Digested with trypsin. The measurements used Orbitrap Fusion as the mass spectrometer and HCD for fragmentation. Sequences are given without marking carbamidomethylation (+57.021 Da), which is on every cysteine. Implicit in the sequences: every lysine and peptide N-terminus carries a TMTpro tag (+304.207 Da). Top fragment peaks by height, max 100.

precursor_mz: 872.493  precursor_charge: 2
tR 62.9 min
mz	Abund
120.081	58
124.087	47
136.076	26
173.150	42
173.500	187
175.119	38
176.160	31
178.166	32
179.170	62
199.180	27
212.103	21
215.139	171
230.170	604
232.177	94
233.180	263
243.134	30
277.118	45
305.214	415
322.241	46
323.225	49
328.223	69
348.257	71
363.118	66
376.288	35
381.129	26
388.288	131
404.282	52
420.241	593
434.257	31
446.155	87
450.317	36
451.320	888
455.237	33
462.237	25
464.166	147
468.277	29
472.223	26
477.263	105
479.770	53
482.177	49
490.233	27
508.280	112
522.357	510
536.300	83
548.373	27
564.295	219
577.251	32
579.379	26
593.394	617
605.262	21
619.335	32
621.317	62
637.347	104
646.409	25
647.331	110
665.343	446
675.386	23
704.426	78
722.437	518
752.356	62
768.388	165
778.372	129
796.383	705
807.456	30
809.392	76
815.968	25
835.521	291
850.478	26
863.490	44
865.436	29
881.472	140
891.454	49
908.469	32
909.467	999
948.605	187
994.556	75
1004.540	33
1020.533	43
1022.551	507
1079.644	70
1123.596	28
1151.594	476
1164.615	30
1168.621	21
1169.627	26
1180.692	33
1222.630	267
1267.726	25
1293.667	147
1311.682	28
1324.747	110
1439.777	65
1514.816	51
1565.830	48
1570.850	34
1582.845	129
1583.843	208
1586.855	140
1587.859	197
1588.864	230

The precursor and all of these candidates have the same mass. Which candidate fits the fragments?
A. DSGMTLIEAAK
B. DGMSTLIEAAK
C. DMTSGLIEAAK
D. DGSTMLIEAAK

Option D: DGSTMLIEAAK. Matches among the b and y ions: 16 for A, 16 for B, 14 for C and 20 for D.

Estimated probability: 99%
Ion assignments:
215.139 → internal IE-CO
243.134 → internal IE
305.214 → tag ion
420.241 → b1
451.320 → y1
477.263 → b2
522.357 → y2
536.300 → a3
564.295 → b3
593.394 → y3
637.347 → a4
647.331 → b4-H2O
665.343 → b4
704.426 → y4-H2O
722.437 → y4
768.388 → a5
778.372 → b5-H2O
796.383 → b5
835.521 → y5
863.490 → precursor-H2O(2+)
881.472 → a6
891.454 → b6-H2O
909.467 → b6
948.605 → y6
994.556 → a7
1004.540 → b7-H2O
1022.551 → b7
1079.644 → y7
1123.596 → a8
1151.594 → b8
1180.692 → y8
1222.630 → b9
1267.726 → y9
1293.667 → b10
1324.747 → y10